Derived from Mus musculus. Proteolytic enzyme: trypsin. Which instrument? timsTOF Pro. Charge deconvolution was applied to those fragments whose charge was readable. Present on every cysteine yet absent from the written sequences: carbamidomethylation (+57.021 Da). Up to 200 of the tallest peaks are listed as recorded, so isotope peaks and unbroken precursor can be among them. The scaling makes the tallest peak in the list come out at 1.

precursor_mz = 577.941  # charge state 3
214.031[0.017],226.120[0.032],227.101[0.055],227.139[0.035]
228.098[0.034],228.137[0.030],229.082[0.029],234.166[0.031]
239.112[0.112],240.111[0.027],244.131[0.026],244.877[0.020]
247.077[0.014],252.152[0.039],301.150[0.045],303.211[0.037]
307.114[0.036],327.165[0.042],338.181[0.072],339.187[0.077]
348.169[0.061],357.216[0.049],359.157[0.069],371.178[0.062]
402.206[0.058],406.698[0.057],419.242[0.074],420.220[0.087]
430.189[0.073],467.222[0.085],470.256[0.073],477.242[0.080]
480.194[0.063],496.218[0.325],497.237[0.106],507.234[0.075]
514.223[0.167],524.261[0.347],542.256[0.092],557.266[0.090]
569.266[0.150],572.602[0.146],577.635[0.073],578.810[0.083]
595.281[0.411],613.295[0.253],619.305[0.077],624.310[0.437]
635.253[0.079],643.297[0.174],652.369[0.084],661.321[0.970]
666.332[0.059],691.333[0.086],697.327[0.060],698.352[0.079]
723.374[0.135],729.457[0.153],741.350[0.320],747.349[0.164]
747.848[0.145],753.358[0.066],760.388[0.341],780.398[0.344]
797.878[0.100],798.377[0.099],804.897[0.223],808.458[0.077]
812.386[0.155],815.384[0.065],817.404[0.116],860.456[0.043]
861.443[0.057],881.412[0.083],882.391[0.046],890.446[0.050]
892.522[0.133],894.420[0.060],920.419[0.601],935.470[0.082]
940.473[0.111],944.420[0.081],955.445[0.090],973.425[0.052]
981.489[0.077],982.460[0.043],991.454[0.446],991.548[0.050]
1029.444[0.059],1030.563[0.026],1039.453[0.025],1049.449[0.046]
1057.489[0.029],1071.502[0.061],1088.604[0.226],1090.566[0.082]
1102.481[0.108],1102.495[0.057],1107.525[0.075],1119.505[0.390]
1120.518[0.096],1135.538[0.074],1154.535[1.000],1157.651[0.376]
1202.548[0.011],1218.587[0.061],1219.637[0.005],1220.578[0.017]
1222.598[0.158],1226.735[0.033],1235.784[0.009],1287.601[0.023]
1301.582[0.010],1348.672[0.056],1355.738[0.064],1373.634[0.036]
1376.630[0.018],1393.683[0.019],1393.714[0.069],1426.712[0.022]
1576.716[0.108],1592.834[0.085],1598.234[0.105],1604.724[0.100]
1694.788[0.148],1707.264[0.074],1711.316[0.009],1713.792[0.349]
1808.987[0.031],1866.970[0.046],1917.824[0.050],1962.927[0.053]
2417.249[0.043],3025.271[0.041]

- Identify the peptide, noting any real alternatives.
  HTTSSVQACVHWYR 99%

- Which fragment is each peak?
  338.181 -> y2 | 524.261 -> y3 | 661.321 -> y4 | 760.388 -> y5 | 920.419 -> y6 | 991.454 -> y7 | 1119.505 -> y8 | 1218.587 -> y9 | 747.349 -> y12(2+) | 797.878 -> y13(2+) | 239.112 -> b2 | 514.223 -> b5 | 613.295 -> b6 | 741.350 -> b7 | 371.178 -> b7(2+) | 812.386 -> b8 | 406.698 -> b8(2+) | 1071.502 -> b10 | 507.234 -> y3-NH3 | 1102.495 -> y8-NH3 | 1287.601 -> y10-H2O | 1576.716 -> y13-H2O | 496.218 -> b5-H2O | 595.281 -> b6-H2O | 1376.630 -> b12-H2O | 747.848 -> y12(2+) isotope | 798.377 -> y13(2+) isotope | 1120.518 -> y8 isotope

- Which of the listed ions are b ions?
  b2, b5, b6, b7, b8 and b10.

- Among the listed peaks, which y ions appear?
  y2, y3, y4, y5, y6, y7, y8, y9, y12 and y13.